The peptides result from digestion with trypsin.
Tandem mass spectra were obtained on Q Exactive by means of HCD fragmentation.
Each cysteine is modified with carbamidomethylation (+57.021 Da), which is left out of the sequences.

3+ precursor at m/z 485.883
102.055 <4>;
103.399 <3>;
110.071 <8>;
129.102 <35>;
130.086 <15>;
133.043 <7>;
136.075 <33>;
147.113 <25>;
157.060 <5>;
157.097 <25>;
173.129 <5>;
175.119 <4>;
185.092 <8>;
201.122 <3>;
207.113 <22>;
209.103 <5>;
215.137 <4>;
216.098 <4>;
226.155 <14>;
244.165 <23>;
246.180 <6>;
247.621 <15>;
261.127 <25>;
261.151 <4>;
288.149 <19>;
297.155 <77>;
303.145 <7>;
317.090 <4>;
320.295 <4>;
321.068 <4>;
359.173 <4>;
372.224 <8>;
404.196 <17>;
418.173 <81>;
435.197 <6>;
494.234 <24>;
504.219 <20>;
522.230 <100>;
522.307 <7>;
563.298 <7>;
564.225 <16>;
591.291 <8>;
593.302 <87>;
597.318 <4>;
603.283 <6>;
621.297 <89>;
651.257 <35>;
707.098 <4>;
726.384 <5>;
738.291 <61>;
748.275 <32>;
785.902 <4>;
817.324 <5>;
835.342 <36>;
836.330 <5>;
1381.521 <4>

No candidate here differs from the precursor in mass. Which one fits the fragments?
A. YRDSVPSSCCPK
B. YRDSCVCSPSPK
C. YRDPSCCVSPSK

A fits best.

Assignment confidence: firm, 99%
Fragment matches:
129.102,y1-H2O
130.086,y1-NH3
133.043,C(cam) immonium
136.075,Y immonium
147.113,y1
157.097,int. PS-CO
185.092,int. PS
226.155,y2-H2O
244.165,y2
303.145,b2-NH3
321.068,int. CC
404.196,y3
418.173,y7^2+
435.197,b3
494.234,a4
504.219,b4-H2O
522.230,b4
564.225,y4
593.302,a5
603.283,b5-H2O
621.297,b5
651.257,y5
738.291,y6
817.324,y7-H2O
835.342,y7